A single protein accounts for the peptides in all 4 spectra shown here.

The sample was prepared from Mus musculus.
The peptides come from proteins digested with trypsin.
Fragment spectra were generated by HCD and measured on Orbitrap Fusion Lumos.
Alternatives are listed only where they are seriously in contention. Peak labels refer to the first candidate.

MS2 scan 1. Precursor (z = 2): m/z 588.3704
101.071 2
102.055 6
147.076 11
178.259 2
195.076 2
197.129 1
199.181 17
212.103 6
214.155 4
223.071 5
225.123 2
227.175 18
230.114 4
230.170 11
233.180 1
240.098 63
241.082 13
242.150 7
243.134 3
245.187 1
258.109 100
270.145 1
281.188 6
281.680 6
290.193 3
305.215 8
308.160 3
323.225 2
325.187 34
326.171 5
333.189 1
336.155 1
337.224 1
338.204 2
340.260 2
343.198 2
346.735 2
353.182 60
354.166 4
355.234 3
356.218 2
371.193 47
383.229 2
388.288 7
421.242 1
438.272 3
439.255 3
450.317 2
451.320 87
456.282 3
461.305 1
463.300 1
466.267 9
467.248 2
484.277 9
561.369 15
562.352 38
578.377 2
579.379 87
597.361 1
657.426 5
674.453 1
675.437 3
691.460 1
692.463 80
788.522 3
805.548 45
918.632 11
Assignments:
| m/z | ion |
|---|---|
| 451.320 | y1 +K(+304.21) |
| 579.379 | y2 +Q |
| 692.463 | y3 +L |
| 805.548 | y4 +L |
| 918.632 | y5 +I |
| 258.109 | b2 +EQ |
| 371.193 | b3 +I |
| 484.277 | b4 +L |
| 597.361 | b5 +L |
| 561.369 | y2-H2O |
| 562.352 | y2-NH3 |
| 674.453 | y3-H2O |
| 675.437 | y3-NH3 |
| 788.522 | y4-NH3 |
| 240.098 | b2-H2O |
| 241.082 | b2-NH3 |
| 353.182 | b3-H2O |
| 354.166 | b3-NH3 |
| 466.267 | b4-H2O |
| 467.248 | b4-NH3 |
| 102.055 | a1 |
| 230.114 | a2 |
| 343.198 | a3 |
| 456.282 | a4 |
| 199.181 | int IL-CO |
| 214.155 | int QI-CO |
| 227.175 | int IL |
| 242.150 | int QI |
| 340.260 | int ILL |
| 355.234 | int QIL |
| 101.071 | imm(Q) |
| 305.215 | intact tag |
Suggested sequence: EQILLQK(+304.21), probability 99%

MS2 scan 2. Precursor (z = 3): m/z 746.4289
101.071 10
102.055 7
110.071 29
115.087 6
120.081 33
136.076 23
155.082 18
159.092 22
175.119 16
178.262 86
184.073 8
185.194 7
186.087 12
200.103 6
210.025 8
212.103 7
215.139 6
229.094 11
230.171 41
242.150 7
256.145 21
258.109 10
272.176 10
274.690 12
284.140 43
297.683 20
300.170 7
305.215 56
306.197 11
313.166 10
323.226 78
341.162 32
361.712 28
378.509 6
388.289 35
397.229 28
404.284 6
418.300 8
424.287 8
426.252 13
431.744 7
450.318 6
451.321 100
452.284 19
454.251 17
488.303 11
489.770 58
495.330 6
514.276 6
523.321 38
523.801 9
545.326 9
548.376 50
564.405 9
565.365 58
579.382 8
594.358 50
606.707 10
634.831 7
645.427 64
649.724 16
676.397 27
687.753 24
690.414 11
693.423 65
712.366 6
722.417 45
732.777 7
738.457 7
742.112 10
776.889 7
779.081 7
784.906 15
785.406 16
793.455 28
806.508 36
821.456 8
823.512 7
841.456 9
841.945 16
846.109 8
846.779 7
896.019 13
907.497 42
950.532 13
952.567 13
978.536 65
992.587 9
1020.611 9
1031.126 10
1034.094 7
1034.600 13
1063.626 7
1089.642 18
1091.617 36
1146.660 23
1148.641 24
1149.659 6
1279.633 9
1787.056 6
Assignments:
| m/z | ion |
|---|---|
| 451.321 | y1 +K(+304.21) |
| 565.365 | y2 +N |
| 693.423 | y3 +Q |
| 806.508 | y4 +I |
| 992.587 | y5 +W |
| 1089.642 | y6 +P |
| 545.326 | y6++ |
| 1146.660 | y7 +G |
| 452.284 | b1 +(+304.21)-F |
| 523.321 | b2 +A |
| 594.358 | b3 +A |
| 722.417 | b4 +Q |
| 793.455 | b5 +A |
| 907.497 | b6 +N |
| 978.536 | b7 +A |
| 1091.617 | b8 +I |
| 1148.641 | b9 +G |
| 676.397 | y3-NH3 |
| 424.287 | a1 |
| 495.330 | a2 |
| 1063.626 | a8 |
| 242.150 | int AIG |
| 341.162 | int GPW |
| 101.071 | imm(Q) |
| 120.081 | imm(F) |
| 159.092 | imm(W) |
| 305.215 | intact tag |
Suggested sequence: (+304.21)-FAAQANAIGPWIQNK(+304.21), probability 99%

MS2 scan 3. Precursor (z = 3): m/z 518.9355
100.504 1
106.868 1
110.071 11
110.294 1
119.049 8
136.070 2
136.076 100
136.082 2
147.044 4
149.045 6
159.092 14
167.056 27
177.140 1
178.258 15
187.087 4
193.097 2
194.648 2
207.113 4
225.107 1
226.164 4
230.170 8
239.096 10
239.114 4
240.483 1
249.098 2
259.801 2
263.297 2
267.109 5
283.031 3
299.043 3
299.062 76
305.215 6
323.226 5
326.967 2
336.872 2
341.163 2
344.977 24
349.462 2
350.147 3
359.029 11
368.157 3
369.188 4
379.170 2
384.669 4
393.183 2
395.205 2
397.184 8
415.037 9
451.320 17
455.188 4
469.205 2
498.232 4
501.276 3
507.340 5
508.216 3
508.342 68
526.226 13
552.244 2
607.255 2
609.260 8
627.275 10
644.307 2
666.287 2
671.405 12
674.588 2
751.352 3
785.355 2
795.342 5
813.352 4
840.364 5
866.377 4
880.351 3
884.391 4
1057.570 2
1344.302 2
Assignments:
| m/z | ion |
|---|---|
| 451.320 | y1 +K(+304.21) |
| 226.164 | y1++ |
| 508.342 | y2 +G |
| 671.405 | y3 +Y |
| 397.184 | b4 |
| 526.226 | b5 +E |
| 627.275 | b6 +T |
| 813.352 | b7 +W |
| 884.391 | b8 +A |
| 379.170 | b4-H2O |
| 508.216 | b5-H2O |
| 609.260 | b6-H2O |
| 795.342 | b7-H2O |
| 866.377 | b8-H2O |
| 369.188 | a4 |
| 498.232 | a5 |
| 785.355 | a7 |
| 239.114 | int TH |
| 249.098 | int HE-H2O |
| 267.109 | int HE |
| 350.147 | int THE-H2O |
| 368.157 | int THE |
| 455.188 | int STHE |
| 469.205 | int THET |
| 110.071 | imm(H) |
| 136.076 | imm(Y) |
| 159.092 | imm(W) |
| 305.215 | intact tag |
Suggested sequence: ASTHETWAYGK(+304.21), probability 99%

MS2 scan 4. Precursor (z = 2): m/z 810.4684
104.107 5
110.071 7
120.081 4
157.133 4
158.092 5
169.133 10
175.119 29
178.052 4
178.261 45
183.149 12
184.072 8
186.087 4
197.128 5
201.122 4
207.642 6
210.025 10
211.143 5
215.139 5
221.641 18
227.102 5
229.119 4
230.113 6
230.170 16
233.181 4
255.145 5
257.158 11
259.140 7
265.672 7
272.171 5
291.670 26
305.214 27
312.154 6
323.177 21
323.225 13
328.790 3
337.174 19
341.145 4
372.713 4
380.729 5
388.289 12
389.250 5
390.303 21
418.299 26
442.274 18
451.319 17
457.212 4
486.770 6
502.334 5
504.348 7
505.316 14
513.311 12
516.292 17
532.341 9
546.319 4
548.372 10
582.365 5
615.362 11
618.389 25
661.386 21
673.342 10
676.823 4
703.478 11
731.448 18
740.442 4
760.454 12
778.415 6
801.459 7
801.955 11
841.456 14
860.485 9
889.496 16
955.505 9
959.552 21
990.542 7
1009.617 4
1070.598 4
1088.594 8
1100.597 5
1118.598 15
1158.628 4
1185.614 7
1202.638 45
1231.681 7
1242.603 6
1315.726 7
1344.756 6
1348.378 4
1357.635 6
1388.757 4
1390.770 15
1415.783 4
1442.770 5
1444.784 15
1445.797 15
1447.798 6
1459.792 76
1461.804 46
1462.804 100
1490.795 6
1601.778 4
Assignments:
| m/z | ion |
|---|---|
| 175.119 | y1 +R |
| 389.250 | y3 +LT |
| 502.334 | y4 +I |
| 731.448 | y6 +TQ |
| 860.485 | y7 +E |
| 959.552 | y8 +V |
| 1088.594 | y9 +E |
| 1202.638 | y10 +N |
| 418.299 | b1 +(+304.21)-I |
| 532.341 | b2 +N |
| 661.386 | b3 +E |
| 760.454 | b4 +V |
| 889.496 | b5 +E |
| 990.542 | b6 +T |
| 1118.598 | b7 +Q |
| 1231.681 | b8 +I |
| 1344.756 | b9 +L |
| 158.092 | y1-NH3 |
| 259.140 | y2-NH3 |
| 1185.614 | y10-NH3 |
| 1100.597 | b7-H2O |
| 390.303 | a1 |
| 504.348 | a2 |
| 801.459 | precursor-H2O++ |
| 801.955 | precursor-NH3++ |
| 305.214 | intact tag |
Suggested sequence: (+304.21)-INEVETQILTR, probability 99%

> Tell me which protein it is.
Alpha-actinin-2 (Actn2, Q9JI91).

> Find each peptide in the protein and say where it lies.
ASTHETWAYGK (410-420), EQILLQK (421-427), FAAQANAIGPWIQNK (642-656), INEVETQILTR (735-745).

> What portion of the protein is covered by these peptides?
5% (44 of 894 residues).